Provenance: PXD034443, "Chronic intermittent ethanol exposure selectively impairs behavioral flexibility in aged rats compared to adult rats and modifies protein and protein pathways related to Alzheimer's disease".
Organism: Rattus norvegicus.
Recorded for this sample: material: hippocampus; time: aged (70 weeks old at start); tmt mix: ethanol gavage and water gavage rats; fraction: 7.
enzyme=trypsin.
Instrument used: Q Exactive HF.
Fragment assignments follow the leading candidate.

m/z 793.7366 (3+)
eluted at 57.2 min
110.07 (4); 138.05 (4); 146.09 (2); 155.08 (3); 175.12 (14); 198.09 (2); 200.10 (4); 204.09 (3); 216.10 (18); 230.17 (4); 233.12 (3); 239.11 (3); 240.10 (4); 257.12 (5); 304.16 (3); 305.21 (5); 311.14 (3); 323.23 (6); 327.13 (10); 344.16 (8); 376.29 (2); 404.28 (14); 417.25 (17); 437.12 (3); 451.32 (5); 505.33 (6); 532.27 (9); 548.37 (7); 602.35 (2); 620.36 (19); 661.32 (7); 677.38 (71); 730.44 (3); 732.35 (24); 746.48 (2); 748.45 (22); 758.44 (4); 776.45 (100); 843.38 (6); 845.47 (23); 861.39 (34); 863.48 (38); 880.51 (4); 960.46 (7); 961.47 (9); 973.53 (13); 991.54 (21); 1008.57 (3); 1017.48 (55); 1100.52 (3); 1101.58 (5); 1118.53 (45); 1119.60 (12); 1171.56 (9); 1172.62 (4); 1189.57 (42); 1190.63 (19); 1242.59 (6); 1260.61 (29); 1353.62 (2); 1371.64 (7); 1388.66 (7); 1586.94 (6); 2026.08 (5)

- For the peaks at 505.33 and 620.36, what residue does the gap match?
  The match is aspartate (D): gap 115.03, residue mass 115.03.

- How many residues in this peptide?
  20 amino acid residues.

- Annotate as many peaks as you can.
  y(1): 175.12
y(2): 304.16
y(3): 417.25
y(4): 532.27
y(5): 661.32
y(6): 732.35
y(7): 861.39
y(8): 960.46
y(9): 1017.48
y(10): 1118.53
y(11): 1189.57
y(12): 1260.61
y(13): 1388.66
b(1): 404.28
b(2): 505.33
b(3): 620.36
b(4): 677.38
b(5): 776.45
b(6): 863.48
b(7): 991.54
b(8): 1119.60
b(9): 1190.63
y(7)-H2O: 843.38
y(10)-H2O: 1100.52
y(11)-H2O: 1171.56
y(12)-H2O: 1242.59
y(13)-NH3: 1371.64
b(3)-H2O: 602.35
b(5)-H2O: 758.44
b(6)-H2O: 845.47
b(7)-H2O: 973.53
b(8)-H2O: 1101.58
b(9)-H2O: 1172.62
a(1): 376.29
a(5): 748.45
SQ-H2O internal: 198.09
QA internal: 200.10
SQ internal: 216.10
QQ internal: 257.12
SQQ internal: 344.16
intact tag: 305.21

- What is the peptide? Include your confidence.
  #1 (tmtpro)-VTDGVSQQAATGVEAEDLER 99%

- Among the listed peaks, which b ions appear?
  b1, b2, b3, b4, b5, b6, b7, b8 and b9.